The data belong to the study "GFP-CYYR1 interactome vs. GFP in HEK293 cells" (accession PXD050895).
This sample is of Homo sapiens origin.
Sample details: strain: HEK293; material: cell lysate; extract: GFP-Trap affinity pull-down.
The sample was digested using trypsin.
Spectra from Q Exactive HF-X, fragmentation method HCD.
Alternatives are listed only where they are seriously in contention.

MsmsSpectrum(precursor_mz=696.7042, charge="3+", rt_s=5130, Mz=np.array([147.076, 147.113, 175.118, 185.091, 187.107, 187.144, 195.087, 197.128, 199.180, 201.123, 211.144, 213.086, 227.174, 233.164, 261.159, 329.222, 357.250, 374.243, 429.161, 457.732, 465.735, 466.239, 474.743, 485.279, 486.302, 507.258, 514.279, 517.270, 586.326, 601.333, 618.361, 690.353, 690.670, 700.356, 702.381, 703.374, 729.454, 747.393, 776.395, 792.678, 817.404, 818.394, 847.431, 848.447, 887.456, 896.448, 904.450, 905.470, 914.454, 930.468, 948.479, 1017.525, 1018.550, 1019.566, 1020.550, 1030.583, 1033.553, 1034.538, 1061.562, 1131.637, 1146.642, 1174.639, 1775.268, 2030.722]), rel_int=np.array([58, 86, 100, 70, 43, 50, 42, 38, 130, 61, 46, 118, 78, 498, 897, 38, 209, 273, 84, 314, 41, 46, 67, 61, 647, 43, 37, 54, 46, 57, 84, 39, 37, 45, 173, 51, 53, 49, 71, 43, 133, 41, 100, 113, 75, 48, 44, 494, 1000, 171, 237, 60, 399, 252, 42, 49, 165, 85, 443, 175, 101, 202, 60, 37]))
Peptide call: DVLRESFTLLPDTDPLTR
Confidence in the match: very high, 99%
Could also be: none close
PTMs: none
Calculated mass: 2087.0899 Da
Matched intensity: 47%
Bond coverage: 10 of 17
Taxon: Homo sapiens
Measured neutral mass: 2087.091 Da
Order not shown by the fragments: D1-S6, P15-T17
Explained peaks: 175.118 -> y(1), 486.302 -> y(4), 601.333 -> y(5), 702.381 -> y(6), 817.404 -> y(7), 914.454 -> y(8), 457.732 -> y(8)^2+, 514.279 -> y(9)^2+, 700.356 -> b(6), 847.431 -> b(7), 948.479 -> b(8), 474.743 -> b(8)^2+, 1061.562 -> b(9), 1174.639 -> b(10), 896.448 -> y(8)-18, 930.468 -> b(8)-18, 465.735 -> b(8)-18^2+, 187.107 -> a(2), 185.091 -> int(PD-28), 199.180 -> int(LL-28), 211.144 -> int(LP), 213.086 -> int(PD), 227.174 -> int(LL), 429.161 -> int(PDTD), 466.239 -> b(8)-18^2+ iso1
Probable second peptide in the scan: LFILGTEGGFPLK, charge 2, m/z 696.40; its peaks: 147.113 -> y(1), 261.159 -> b(2), 357.250 -> y(3), 374.243 -> b(3), 618.361 -> y(6), 848.447 -> y(8), 905.470 -> y(9), 1018.550 -> y(10), 1131.637 -> y(11)